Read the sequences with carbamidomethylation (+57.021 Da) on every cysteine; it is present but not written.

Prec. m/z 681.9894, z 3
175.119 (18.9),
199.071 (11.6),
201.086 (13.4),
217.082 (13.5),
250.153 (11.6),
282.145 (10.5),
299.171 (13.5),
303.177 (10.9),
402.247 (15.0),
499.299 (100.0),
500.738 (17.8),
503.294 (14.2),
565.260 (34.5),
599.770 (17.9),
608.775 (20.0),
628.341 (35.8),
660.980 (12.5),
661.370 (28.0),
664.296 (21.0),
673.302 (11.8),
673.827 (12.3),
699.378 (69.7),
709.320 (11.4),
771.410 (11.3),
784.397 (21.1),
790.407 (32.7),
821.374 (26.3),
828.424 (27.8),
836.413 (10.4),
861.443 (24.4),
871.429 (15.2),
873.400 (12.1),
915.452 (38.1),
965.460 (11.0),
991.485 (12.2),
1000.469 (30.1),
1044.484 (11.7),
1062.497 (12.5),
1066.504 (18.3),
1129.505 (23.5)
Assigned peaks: y1 (175.12), y2 (303.18), y3 (402.25), y4 (499.30), y4++ (250.15), y5 (628.34), y6 (699.38), y7 (828.42), y8 (915.45), y15++ (873.40), b2 (299.17), b6 (784.40), b7 (871.43), b8 (1000.47), b8++ (500.74), b9 (1129.51), b9++ (565.26), b10++ (608.78), b11++ (673.30), b2-NH3 (282.15), b10-H2O++ (599.77), b11-H2O++ (664.30), ES-H2O internal (199.07), EA internal (201.09), ES internal (217.08)
Likeliest peptide: (ac)-KQAREESEESEAEPVQR
Assignment confidence: 99%
Precursor mass error: -2.0 ppm; Bonds covered: 12 of 16; From protein: HIRA-interacting protein 3 (HIRIP3, Q9BW71); Residues: 190-206; Taxon: Homo sapiens; Neutral mass: 2042.946 Da; Residues the ladder does not order: K1-Q2, A3-E6

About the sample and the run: Taxon: Homo sapiens. Protein amino groups acetylated, ubiquitin removed by USP2 catalytic core, freed lysine amines chemically tagged; ubiquitinated peptides isolated by COFRADIC fractionation; LC-MS/MS on Q Exactive. The sample: run type: fraction series; strain: Jurkat; material: cell lysate; extract: ubiquitinated peptides (COFRADIC enrichment); method: Q Exactive. The digestion used trypsin. Ions fragmented via HCD.